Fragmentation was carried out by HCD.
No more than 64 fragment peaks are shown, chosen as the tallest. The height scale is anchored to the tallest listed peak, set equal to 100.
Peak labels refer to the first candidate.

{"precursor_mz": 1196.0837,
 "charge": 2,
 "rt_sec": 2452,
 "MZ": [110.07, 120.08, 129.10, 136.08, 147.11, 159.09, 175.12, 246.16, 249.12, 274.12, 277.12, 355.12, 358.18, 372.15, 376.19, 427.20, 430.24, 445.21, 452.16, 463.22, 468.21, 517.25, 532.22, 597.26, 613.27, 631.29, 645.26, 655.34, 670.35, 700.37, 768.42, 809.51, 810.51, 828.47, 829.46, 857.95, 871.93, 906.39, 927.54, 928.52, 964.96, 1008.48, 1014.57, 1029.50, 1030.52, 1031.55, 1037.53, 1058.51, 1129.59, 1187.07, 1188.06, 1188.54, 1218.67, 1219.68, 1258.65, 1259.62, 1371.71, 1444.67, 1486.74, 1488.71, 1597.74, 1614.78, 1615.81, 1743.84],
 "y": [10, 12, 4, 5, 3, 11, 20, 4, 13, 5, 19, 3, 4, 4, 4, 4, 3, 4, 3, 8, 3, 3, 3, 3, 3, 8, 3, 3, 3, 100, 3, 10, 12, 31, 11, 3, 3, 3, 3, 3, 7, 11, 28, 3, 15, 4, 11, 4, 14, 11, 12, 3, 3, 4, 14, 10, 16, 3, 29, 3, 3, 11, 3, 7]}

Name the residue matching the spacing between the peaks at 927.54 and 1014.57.
For a gap of 87.03, the match is serine (S), with residue mass 87.03.

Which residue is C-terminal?
R = arginine.

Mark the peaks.
700.37: y6, 828.47: y7, 1486.74: y13, 1014.57: y9, 175.12: y1, 277.12: b2, 1371.71: y12, 1129.59: y10, 1258.65: y11, 249.12: a2, 120.08: imm. F, 159.09: imm. W, 1187.07: precursor-H2O²⁺, 1008.48: y17²⁺, 1614.78: y14, 463.22: b4, 631.29: b5-H2O, 964.96: y16²⁺, 274.12: SW internal, 358.18: b3-H2O, 246.16: y2, 376.19: b3, 372.15: QQD internal, 445.21: b4-H2O, 927.54: y8, 871.93: y15²⁺

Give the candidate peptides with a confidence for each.
EFVSWQQDLEDSVKPTQQAR
Posterior probability: 99%

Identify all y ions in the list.
y1, y2, y6, y7, y8, y9, y10, y11, y12, y13, y14, y15, y16 and y17.